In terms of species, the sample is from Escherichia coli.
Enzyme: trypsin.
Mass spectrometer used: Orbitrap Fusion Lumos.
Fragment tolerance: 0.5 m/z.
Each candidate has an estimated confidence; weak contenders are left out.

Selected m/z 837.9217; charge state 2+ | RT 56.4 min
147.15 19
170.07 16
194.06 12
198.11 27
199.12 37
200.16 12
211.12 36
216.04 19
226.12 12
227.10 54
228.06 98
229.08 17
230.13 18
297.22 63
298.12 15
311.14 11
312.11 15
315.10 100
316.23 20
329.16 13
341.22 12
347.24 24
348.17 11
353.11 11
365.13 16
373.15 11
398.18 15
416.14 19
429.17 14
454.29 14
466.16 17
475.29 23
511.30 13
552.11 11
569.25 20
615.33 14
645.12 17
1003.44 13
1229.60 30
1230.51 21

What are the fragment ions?
  147.15 y1
  347.24 y3
  475.29 y4
  1003.44 y9
  1229.60 y11
  615.33 y11²⁺
  228.06 b2
  315.10 b3
  329.16 y3-H2O
  211.12 b2-NH3
  297.22 b3-H2O
  429.17 b4-NH3
  1230.51 y11 isotope

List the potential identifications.
VQSMPEINDADKTVK
Confidence in the match: 99%

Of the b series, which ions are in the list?
b2 and b3.